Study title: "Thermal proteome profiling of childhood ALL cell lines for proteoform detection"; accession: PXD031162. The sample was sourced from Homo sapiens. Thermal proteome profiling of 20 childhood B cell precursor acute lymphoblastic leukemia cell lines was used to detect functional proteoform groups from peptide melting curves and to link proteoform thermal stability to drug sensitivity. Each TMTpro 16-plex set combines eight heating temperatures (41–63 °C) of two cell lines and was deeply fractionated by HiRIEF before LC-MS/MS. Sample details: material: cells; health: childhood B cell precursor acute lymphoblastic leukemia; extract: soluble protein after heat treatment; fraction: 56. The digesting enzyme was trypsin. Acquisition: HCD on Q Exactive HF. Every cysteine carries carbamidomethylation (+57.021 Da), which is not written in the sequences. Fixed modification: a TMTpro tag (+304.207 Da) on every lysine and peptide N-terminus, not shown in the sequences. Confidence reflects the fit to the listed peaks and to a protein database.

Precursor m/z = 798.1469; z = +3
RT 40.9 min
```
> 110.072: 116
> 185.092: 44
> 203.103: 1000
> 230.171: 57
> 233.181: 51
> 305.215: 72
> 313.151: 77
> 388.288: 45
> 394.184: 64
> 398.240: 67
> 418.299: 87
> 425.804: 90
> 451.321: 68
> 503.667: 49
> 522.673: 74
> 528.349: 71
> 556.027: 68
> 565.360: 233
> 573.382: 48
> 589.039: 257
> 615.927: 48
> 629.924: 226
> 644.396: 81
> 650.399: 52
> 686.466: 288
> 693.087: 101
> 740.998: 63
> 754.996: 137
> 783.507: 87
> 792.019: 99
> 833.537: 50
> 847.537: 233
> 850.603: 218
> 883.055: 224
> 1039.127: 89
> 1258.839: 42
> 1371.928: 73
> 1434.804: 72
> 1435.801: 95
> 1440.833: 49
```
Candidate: LKPPTLIHGQAPSAGLPS
How sure: 0.99
Modifications: only the fixed ones
Elemental formula: C97[13C]14H184N24[15N]4O29
Monoisotopic mass: 2391.4135 Da
Cleavages seen: 11 of 17
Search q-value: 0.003
From protein: Ran-binding protein 3 (RANBP3, Q9H6Z4)
Protein's organism: Homo sapiens
Observed mass: 2391.419 Da
Peak assignments: y2 203.103, b1 418.299, b2 850.603, b2^2 425.804, b5^2 573.382, b6 1258.839, b6^2 629.924, b7 1371.928, b7^2 686.466, b8^2 754.996, b9^2 783.507, b10^2 847.537, b11^2 883.055, b15^2 1039.127, y2-H2O 185.092, int. PSAG 313.151, int. HGQA 394.184, imm. H 110.072, tag ion 305.215